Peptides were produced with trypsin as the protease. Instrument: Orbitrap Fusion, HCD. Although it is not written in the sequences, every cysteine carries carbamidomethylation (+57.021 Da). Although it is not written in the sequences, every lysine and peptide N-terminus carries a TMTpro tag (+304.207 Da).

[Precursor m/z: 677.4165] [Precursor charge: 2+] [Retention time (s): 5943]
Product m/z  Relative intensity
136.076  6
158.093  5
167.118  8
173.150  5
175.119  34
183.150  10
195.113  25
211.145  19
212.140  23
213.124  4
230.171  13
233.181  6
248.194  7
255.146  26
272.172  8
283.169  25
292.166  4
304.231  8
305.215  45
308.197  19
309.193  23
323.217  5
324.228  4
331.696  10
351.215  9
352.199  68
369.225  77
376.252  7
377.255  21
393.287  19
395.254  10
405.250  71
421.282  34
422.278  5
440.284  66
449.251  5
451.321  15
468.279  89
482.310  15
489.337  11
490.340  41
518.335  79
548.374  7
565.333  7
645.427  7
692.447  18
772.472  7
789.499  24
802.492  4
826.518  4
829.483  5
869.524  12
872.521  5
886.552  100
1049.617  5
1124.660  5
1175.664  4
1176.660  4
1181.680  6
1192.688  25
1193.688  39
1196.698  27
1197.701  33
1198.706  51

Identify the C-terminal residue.
R, that is, arginine.

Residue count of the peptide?
The peptide has 9 residues.

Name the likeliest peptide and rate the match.
YPPPLIPPR
Match confidence: 0.99

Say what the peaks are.
136.076 (imm. Y); 158.093 (y1-NH3); 167.118 (internal-PP-CO); 175.119 (y1); 183.150 (internal-PL-CO); 195.113 (internal-PP); 211.145 (internal-PL); 255.146 (y2-NH3); 272.172 (y2); 292.166 (internal-PPP); 305.215 (tag ion); 308.197 (internal-PPL); 324.228 (internal-PLI); 351.215 (y3-H2O); 352.199 (y3-NH3); 369.225 (y3); 395.254 (y7²⁺); 405.250 (internal-PPPL); 421.282 (internal-PPLI); 440.284 (a1); 468.279 (b1); 482.310 (y4); 518.335 (internal-PPPLI); 565.333 (b2); 692.447 (y6); 772.472 (y7-NH3); 789.499 (y7); 869.524 (y8-NH3); 872.521 (b5); 886.552 (y8)

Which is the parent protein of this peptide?
Beta-adrenergic receptor kinase 1 (Grk2, P26817), residues 466 to 474 (not unique: other genes encoding it, 2).

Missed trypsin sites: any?
There are none.

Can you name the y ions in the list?
y1, y2, y3, y4, y6, y7 and y8.

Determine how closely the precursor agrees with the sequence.
The error is +3.2 ppm relative to the theoretical m/z of 677.4143.